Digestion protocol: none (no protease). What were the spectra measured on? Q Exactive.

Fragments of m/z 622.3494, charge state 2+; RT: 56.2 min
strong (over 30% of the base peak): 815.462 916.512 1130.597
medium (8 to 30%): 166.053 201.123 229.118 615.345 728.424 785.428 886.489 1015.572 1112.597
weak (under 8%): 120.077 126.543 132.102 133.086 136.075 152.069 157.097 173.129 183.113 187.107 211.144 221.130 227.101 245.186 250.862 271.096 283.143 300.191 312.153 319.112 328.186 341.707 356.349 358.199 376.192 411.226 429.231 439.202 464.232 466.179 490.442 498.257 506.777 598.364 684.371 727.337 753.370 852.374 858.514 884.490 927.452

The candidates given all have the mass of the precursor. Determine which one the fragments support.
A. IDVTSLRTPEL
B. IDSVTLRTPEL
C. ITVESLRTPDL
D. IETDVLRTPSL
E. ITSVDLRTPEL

The answer is A, IDVTSLRTPEL. b and y ions matched in the spectrum: 13 for A, 9 for B, 3 for C, 3 for D and 7 for E.

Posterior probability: 0.99
Fragment ions: 132.102 -> y1 | 201.123 -> a2 | 227.101 -> int PE | 229.118 -> b2 | 300.191 -> a3 | 328.186 -> b3 | 358.199 -> y3 | 411.226 -> b4-H2O | 429.231 -> b4 | 498.257 -> b5-H2O | 615.345 -> y5 | 728.424 -> y6 | 815.462 -> y7 | 886.489 -> b8 | 916.512 -> y8 | 1015.572 -> y9 | 1112.597 -> b10 | 1130.597 -> y10